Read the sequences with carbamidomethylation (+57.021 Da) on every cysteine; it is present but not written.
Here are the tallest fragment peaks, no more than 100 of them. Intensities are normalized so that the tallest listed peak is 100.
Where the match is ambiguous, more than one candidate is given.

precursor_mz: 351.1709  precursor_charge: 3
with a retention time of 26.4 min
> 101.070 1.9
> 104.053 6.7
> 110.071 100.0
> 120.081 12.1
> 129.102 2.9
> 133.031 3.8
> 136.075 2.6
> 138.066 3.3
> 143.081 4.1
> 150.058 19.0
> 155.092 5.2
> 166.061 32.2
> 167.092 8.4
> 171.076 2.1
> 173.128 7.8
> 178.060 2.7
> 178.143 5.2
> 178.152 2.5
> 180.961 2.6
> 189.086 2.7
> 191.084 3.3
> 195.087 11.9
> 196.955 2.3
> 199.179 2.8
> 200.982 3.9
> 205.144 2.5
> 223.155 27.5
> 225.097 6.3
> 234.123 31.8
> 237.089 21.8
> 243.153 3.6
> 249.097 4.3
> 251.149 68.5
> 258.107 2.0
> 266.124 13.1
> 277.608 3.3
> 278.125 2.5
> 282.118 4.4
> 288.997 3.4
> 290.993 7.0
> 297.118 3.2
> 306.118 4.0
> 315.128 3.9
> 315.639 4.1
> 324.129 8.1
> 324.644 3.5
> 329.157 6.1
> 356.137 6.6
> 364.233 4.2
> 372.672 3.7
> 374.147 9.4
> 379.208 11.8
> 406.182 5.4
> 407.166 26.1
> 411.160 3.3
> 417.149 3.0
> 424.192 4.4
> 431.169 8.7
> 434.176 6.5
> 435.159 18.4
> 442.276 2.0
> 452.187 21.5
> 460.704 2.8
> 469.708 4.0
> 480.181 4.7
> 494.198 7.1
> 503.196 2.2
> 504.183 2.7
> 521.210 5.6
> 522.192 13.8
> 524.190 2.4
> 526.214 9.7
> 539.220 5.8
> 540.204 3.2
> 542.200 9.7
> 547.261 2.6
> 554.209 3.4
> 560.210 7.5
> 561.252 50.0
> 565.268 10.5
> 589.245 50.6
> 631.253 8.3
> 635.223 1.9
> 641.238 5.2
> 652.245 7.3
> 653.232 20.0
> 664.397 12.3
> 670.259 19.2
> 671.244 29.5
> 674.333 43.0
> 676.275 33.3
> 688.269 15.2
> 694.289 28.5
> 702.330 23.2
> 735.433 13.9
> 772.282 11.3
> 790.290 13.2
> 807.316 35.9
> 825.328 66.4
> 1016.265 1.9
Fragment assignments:
- Q immonium, 101.070
- M immonium, 104.053
- H immonium, 110.071
- y1, 150.058
- a2, 199.179
- y2, 237.089
- internal GHS, 282.118
- internal QEG-H2O, 297.118
- internal EGH-H2O, 306.118
- internal QEG, 315.128
- internal EGH, 324.129
- y3-H2O, 356.137
- b3, 364.233
- y3, 374.147
- internal LHQ, 379.208
- internal EGHS, 411.160
- y4, 431.169
- internal HQEG, 452.187
- y8-H2O 2+, 460.704
- y8 2+, 469.708
- y5-H2O, 542.200
- y5, 560.210
- y6-H2O, 670.259
- y6-NH3, 671.244
- y6, 688.269
- y7-H2O, 807.316
- y7, 825.328
Best match: ILHQEGHSM [0.99]
Elemental formula: C44H70N14O14S
Matched intensity: 36%
Cleavages seen: 8 of 8
Source protein: U4/U6 small nuclear ribonucleoprotein Prp4 (PRPF4, O43172)
Precursor neutral mass: 1050.491 Da

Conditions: The sample: organism: Homo sapiens infected with Mycobacterium bovis BCG; strain: THP-1; material: macrophage-like cells (PMA-differentiated); treatment: infection with BCG-GFP; extract: HLA class I-bound peptides (W6/32 immunoprecipitation); fraction: pooled odd HPLC fractions. There was no protease digestion in this experiment. Instrument | Orbitrap Fusion Lumos.